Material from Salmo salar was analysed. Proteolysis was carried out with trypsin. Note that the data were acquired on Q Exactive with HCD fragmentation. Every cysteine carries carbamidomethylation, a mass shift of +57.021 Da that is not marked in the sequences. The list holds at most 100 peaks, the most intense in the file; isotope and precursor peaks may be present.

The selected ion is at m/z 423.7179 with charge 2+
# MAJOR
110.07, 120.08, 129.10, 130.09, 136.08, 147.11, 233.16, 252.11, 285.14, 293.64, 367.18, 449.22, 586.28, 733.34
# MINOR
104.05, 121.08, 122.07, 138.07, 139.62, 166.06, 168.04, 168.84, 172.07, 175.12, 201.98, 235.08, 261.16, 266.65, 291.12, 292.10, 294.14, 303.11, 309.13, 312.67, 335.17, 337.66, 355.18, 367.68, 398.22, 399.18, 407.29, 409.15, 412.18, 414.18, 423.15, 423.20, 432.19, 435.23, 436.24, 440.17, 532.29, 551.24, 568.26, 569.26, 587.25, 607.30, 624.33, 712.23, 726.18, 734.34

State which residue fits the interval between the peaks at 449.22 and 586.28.
Spacing 137.06 -> histidine (H), residue mass 137.06.

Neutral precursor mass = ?
Mass (neutral) 845.421 Da, computed as (m/z − 1.00728) × 2.

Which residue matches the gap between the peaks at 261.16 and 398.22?
The distance between the peaks is 137.06, which fits the residue mass of histidine (H), 137.06.

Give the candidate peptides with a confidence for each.
LFHNGMK [fairly high]

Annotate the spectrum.
imm F = 120.08 | a_2 = 233.16 | y_5 = 586.28 | y_5++ = 293.64 | imm H = 110.07 | y_4 = 449.22 | y_1-H2O = 129.10 | y_1 = 147.11 | internal HN = 252.11 | y_6++ = 367.18 | y_6 = 733.34 | internal FH = 285.14 | y_1-NH3 = 130.09 | internal HNGM = 440.17 | y_5++ isotope = 294.14 | y_4-NH3 = 432.19 | y_3 = 335.17 | y_5-NH3 = 569.26 | internal HNG = 309.13 | b_3 = 398.22 | y_6 isotope = 734.34 | imm F isotope = 121.08 | imm M = 104.05 | internal FHN = 399.18 | internal NGM = 303.11 | internal NG = 172.07 | b_2 = 261.16 | y_6++ isotope = 367.68

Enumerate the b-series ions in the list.
b2 and b3.